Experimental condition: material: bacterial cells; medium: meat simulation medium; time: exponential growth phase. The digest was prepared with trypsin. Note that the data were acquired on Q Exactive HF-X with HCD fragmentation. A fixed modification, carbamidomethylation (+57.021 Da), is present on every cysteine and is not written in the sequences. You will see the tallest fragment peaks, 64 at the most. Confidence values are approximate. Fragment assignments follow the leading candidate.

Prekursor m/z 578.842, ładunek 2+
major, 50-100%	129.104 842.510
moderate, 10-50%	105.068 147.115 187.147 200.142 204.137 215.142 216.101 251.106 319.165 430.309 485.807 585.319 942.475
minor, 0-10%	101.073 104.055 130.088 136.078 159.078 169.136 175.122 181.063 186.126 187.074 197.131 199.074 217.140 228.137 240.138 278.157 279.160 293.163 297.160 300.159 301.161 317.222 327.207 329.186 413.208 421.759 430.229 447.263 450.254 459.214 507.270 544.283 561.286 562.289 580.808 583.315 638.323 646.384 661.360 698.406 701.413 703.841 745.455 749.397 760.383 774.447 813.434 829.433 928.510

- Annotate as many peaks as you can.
  129.104 y1-H2O
130.088 y1-NH3
147.115 y1
159.078 a2
187.074 b2
297.160 b3-H2O
317.222 y3
421.759 y8²⁺
430.309 y4
485.807 y9²⁺
646.384 y6
745.455 y7
842.510 y8

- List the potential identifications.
  GEKPVTDLGIK [95%]
Another precursor seems to contribute: TLEDLPQNAR (2+), giving y1 175.122, b2 215.142, b4 459.214, y5 585.319, y6 698.406, y7 813.434, y8 942.475